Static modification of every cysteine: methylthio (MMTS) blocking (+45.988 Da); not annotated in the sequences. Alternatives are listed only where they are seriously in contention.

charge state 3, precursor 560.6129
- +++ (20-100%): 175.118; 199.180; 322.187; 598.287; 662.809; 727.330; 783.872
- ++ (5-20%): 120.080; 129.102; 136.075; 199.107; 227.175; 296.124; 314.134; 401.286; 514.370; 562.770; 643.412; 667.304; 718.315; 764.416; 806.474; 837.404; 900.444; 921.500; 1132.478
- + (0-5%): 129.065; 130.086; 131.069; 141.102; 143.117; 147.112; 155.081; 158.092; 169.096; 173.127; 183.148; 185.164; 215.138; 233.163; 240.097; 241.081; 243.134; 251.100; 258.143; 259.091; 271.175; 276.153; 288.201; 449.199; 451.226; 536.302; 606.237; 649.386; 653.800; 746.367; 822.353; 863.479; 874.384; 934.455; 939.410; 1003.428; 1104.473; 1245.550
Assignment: none found
Neutral mass: 1678.817 Da

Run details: Derived from Marchantia polymorpha. The proteins underwent trypsin digestion. Fragmentation: HCD; instrument: Orbitrap Exploris 480.